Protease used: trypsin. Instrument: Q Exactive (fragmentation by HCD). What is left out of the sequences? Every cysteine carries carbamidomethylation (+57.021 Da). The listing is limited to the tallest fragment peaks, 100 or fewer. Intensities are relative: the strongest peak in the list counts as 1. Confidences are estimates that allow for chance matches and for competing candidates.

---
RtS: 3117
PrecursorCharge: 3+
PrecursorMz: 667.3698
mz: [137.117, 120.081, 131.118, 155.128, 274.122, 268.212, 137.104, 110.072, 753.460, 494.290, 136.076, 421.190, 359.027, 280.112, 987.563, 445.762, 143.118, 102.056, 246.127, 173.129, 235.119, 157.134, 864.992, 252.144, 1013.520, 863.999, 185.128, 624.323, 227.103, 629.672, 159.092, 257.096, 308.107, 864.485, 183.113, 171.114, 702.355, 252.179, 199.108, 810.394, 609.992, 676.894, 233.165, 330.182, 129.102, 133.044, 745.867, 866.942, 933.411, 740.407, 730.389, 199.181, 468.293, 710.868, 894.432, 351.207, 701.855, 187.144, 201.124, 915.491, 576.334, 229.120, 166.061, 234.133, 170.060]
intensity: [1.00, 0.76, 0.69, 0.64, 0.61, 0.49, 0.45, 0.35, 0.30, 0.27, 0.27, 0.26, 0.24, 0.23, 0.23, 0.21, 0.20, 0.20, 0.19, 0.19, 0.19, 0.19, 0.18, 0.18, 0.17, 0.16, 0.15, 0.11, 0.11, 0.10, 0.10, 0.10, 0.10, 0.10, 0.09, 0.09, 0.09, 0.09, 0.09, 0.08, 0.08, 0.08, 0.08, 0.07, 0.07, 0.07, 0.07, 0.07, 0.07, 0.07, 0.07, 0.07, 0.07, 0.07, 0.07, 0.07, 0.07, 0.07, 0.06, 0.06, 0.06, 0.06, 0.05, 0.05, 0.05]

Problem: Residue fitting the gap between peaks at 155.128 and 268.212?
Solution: Measured gap 113.084 versus residue mass 113.084: a match to leucine or isoleucine (L/I).

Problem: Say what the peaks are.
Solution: 155.128 y1 +K[+8.0142], 268.212 y2 +I, 468.293 y4 +AE, 753.460 y7 +ATI, 445.762 y8 2+ +H, 987.563 y9 +P, 494.290 y9 2+, 863.999 y15 2+, 576.334 y15 3+, 629.672 y16 3+ +C, 274.122 b2 +LC, 421.190 b3 +F, 1013.520 b8, 624.323 b10 2+ +PH, 866.942 b15 2+, 137.117 y1-H2O, 701.855 b12-NH3 2+, 246.127 a2, 157.134 int. IA-CO, 185.128 int. IA, 199.108 int. EP-CO, 201.124 int. LD-CO, 227.103 int. EP, 229.120 int. LD, 235.119 int. PH, 252.144 int. DK[+8.0142], 280.112 int. CF-CO, 308.107 int. CF, 102.056 Imm-E, 110.072 Imm-H, 120.081 Imm-F, 133.044 Imm-C(cam), 702.355 b12-NH3 2+ 13C

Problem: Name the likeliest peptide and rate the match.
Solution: LCFLDK[+8.0142]VEPHATIAEIK[+8.0142]
Est. probability: 99%